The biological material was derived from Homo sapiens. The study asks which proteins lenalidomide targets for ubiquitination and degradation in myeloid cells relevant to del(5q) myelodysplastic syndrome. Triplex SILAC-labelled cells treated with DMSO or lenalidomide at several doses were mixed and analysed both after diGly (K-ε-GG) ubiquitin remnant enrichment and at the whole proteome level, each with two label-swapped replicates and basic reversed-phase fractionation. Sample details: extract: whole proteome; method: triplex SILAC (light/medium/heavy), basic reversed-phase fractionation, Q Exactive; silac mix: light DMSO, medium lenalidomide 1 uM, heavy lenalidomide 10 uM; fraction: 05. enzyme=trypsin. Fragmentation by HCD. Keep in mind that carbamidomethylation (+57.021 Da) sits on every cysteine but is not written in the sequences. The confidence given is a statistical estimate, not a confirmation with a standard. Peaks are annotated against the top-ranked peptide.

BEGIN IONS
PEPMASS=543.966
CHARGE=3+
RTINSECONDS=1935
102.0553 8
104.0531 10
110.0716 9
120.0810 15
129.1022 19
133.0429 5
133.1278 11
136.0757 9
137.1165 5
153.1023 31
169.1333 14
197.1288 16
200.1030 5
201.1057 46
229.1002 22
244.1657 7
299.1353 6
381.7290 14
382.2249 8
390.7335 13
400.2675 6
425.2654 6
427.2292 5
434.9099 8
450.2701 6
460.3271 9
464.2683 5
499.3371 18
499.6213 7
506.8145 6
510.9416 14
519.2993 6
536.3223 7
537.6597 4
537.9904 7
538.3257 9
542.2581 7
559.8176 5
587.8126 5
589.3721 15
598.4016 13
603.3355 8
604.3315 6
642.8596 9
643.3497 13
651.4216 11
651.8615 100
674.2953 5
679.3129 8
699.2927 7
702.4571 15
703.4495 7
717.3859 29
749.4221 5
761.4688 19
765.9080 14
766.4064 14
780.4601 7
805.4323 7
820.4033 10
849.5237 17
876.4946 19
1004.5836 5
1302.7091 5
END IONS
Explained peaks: 104.0531 -> imm. M, 129.1022 -> y1-H2O, 136.0757 -> imm. Y, 169.1333 -> a2, 197.1288 -> b2, 201.1057 -> int PM-CO, 229.1002 -> int PM, 244.1657 -> y2, 299.1353 -> int PSN, 400.2675 -> y3, 427.2292 -> int PSNK, 434.9099 -> y11+++, 499.3371 -> y4, 510.9416 -> y13+++, 542.2581 -> int PSNKD, 559.8176 -> y9++, 598.4016 -> y5, 603.3355 -> y10++, 642.8596 -> y11-H2O++, 643.3497 -> y11-NH3++, 651.8615 -> y11++, 717.3859 -> y12++, 761.4688 -> y6, 765.9080 -> y13++, 766.4064 -> y13++ isotope, 876.4946 -> y7, 1004.5836 -> y8, 1302.7091 -> y11
Rank 1: VPMPSNKDYVVRPK 99%
Calculated mass: 1628.8708 Da
Matched intensity: 59%
Backbone bonds with an ion: 12 of 13
Protein match: Protein IWS1 homolog (IWS1, Q96ST2)
Protein positions: 754-767
Observed mass: 1628.876 Da
Order not shown by the fragments: P13-K14